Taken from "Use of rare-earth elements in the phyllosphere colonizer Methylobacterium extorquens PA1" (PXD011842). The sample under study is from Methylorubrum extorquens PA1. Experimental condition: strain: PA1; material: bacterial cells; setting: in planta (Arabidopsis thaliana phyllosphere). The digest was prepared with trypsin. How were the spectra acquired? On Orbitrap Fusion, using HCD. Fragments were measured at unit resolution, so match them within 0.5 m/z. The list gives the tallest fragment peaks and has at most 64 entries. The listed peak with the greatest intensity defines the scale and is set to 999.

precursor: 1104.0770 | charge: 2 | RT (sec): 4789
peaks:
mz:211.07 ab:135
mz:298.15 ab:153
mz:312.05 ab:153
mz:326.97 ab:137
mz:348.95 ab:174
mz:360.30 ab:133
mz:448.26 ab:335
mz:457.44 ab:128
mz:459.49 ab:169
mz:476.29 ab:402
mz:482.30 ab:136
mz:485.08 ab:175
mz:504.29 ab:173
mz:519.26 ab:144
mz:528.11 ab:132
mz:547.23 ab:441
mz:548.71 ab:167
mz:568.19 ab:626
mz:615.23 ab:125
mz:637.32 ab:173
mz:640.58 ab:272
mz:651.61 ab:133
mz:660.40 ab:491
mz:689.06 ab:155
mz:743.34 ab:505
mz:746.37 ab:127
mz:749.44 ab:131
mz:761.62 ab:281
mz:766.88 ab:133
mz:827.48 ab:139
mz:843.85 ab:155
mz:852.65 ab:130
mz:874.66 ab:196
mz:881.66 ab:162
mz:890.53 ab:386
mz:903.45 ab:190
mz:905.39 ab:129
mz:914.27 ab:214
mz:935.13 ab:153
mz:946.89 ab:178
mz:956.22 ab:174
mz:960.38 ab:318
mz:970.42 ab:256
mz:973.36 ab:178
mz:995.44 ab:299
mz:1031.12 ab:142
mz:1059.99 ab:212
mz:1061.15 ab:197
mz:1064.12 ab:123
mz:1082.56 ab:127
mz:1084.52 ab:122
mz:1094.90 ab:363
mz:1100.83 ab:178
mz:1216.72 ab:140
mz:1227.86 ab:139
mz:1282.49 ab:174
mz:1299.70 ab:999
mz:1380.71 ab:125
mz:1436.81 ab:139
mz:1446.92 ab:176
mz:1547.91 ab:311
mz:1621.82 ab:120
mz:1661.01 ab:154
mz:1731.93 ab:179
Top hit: [Gln->pyro-Glu]-QVQHAITFPEGLTSEQIVAR [very strong, 99%]
Matched intensity: 46%
Bonds covered: 9 of 19
Residues whose order the peaks leave open: Q1-V2, P9-L12, T13-E15, Q16-R20
Identified fragments: 211.07 b2, 448.26 a4, 476.29 b4, 519.26 a5, 547.23 b5, 568.19 b10 2+ or y5-H2O, 660.40 b6, 743.34 b7-H2O, 761.62 b7, 890.53 b8-H2O, 903.45 y8, 935.13 y17 2+, 1094.90 parent-H2O 2+, 1299.70 y12, 1446.92 y13, 1547.91 y14, 1621.82 b15, 1661.01 y15, 1731.93 y16 or b16-H2O